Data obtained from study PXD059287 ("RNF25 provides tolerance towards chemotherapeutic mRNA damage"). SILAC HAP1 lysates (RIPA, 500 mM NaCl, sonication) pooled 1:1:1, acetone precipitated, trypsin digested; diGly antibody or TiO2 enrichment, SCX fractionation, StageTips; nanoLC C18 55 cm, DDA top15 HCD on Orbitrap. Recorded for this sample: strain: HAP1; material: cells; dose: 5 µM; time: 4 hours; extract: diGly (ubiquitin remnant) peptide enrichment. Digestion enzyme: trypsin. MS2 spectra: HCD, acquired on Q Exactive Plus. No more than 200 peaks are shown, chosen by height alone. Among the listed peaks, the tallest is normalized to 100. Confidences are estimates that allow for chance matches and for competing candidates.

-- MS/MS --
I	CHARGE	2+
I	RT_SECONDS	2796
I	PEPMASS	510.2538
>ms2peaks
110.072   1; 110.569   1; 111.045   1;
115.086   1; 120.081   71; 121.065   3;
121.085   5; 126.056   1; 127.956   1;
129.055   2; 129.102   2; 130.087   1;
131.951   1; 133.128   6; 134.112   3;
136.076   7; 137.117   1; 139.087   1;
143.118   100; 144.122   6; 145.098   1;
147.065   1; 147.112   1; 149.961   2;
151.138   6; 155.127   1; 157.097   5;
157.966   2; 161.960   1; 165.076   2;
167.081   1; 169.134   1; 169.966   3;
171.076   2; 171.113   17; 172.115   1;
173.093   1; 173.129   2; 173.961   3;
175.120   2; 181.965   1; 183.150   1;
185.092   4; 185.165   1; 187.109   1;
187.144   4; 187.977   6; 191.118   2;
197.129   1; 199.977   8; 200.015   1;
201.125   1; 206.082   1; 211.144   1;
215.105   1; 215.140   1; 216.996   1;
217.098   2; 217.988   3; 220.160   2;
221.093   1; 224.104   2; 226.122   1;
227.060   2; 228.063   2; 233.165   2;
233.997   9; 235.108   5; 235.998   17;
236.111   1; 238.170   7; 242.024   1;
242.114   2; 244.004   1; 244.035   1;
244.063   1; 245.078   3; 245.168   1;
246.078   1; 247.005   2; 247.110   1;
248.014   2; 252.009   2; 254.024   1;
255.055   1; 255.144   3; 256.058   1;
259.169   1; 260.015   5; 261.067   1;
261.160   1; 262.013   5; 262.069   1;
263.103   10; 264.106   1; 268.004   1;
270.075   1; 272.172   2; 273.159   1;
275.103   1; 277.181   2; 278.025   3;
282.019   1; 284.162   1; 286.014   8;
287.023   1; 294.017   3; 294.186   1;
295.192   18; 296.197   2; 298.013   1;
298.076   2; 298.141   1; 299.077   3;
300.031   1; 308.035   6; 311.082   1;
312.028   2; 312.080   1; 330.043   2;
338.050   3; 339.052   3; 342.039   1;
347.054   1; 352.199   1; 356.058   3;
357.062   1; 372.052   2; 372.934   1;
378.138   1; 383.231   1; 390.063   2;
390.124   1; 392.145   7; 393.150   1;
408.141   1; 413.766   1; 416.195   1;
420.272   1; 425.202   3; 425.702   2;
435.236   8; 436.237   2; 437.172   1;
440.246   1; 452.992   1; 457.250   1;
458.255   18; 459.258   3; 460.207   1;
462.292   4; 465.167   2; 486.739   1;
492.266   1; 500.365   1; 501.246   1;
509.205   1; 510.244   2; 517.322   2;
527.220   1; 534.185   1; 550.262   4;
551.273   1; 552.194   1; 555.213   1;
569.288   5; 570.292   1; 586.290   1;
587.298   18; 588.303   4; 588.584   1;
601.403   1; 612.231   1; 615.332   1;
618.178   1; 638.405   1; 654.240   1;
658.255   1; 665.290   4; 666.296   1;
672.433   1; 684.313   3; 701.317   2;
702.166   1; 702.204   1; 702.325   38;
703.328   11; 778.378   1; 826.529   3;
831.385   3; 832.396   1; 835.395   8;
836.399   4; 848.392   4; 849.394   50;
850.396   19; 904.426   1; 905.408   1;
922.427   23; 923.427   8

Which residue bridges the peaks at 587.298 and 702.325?
A difference of 115.027 is observed; it matches aspartate (D), residue mass 115.027.

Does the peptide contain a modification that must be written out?
Yes (a SILAC label on K9).

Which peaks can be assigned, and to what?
{"120.081": "imm F", "121.085": "imm F iso1", "133.128": "y1-H2O", "134.112": "y1-NH3", "136.076": "imm Y", "143.118": "a2", "144.122": "a2 iso1", "151.138": "y1", "171.113": "b2", "172.115": "b2 iso1", "220.160": "y2-H2O", "221.093": "int. YG", "233.165": "int. LF-CO", "235.108": "int. FD-CO", "236.111": "int. FD-CO iso1", "238.170": "y2", "245.078": "int. DE", "261.160": "int. LF", "263.103": "int. FD", "264.106": "int. FD iso1", "277.181": "y3-H2O", "295.192": "y3", "296.197": "y3 iso1", "392.145": "int. FDE", "393.150": "int. FDE iso1", "408.141": "int. DEY", "416.195": "y7-H2O^2+", "425.202": "y7^2+", "425.702": "y7^2+ iso1", "440.246": "y4-H2O", "458.255": "y4", "459.258": "y4 iso1", "501.246": "precursor-H2O^2+", "555.213": "int. FDEY", "569.288": "y5-H2O", "570.292": "y5-H2O iso1", "587.298": "y5", "588.303": "y5 iso1", "684.313": "y6-H2O", "702.325": "y6", "703.328": "y6 iso1", "831.385": "y7-H2O", "849.394": "y7", "850.396": "y7 iso1"}

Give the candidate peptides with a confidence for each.
GLFDEYGSK(+4.03)
Confidence: firm
Lower-ranked matches: -

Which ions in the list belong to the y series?
y1, y2, y3, y4, y5, y6 and y7.

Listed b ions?
b2.

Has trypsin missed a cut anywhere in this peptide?
No, none.

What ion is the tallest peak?
The ion observed at m/z 143.118 is a2. It represents the first 2 residues (GL), charge 1+, minus CO.